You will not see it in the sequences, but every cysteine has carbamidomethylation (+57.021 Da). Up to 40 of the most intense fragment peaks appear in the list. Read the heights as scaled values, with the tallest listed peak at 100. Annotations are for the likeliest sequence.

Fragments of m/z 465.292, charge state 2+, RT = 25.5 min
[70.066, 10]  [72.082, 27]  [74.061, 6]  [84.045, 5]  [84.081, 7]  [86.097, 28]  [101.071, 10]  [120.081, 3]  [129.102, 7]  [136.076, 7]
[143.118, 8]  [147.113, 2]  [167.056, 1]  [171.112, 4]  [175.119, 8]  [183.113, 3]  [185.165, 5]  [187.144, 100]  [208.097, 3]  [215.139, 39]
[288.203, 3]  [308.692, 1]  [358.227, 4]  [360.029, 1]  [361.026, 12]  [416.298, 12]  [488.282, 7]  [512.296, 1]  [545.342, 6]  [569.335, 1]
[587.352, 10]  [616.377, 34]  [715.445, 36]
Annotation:
ion	m/z
imm V	72.082
a1	74.061
imm E-H2O	84.045
imm K-NH3	84.081
imm L/I	86.097
y1-H2O	129.102
VA-CO internal	143.118
y1	147.113
VA internal	171.112
a2	187.144
b2	215.139
y5^2+	308.692
y6^2+	358.227
y3	416.298
y4	545.342
y5	616.377
y6	715.445
Rank 1: TLVAELRK
Assignment confidence: secure, 98%
Mods: none
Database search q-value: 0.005
Observed mass: 928.569 Da
Residues the ladder does not order: T1-L2, L6-R7

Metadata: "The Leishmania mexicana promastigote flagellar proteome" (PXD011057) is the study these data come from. Sample species: Leishmania mexicana MHOM/GT/2001/U1103. The study defines the protein composition of the Leishmania mexicana promastigote flagellum. Promastigotes were deflagellated by calcium shock and mechanical shearing; isolated flagella and deflagellated cell bodies were each split into detergent-soluble and detergent-insoluble fractions, and the four fractions were compared by label-free spectral index quantitation (SINQ) to find proteins enriched in each. Recorded for this sample: run type: fraction series; time: promastigote stage; material: deflagellated cell bodies; extract: detergent-soluble (1% octylglucoside supernatant); fraction: gel slice 3. The protein sample was treated with trypsin for digestion. Recorded on Q Exactive.